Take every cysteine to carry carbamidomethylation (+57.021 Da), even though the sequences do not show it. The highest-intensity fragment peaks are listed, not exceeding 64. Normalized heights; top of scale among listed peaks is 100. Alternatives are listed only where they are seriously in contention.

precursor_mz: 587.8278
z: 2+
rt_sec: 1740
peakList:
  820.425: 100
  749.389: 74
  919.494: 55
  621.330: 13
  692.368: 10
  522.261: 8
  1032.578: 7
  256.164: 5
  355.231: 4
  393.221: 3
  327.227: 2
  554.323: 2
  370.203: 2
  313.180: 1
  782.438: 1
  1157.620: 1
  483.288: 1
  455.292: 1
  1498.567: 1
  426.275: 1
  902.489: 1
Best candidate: AAIVAGAVEAFR
Chance of being right: 0.99
PTMs: none | Molecular formula: C53H87N15O15 | Calculated mass: 1173.6506 Da | Matched intensity: 96% | Backbone bonds with an ion: 8 of 11 | Protein: Mitochondrial glycine transporter (PDIGIT_LOCUS828, A0A9W4XGL9) | Location: 675-686 | Organism: Periconia digitata | Precursor neutral mass: 1173.641 Da | Stretches of unproven order: A10-R12
Ion assignments:
393.221,y3
522.261,y4
621.330,y5
692.368,y6
749.389,y7
820.425,y8
919.494,y9
1032.578,y10
256.164,b3
355.231,b4
483.288,b6
554.323,b7
782.438,b9
455.292,a6

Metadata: The sample analysed here came from Periconia digitata. Recorded for this sample: strain: Y3 (CNCM I-4278); material: mycelium. Proteolysis: trypsin. Acquired on timsTOF Pro.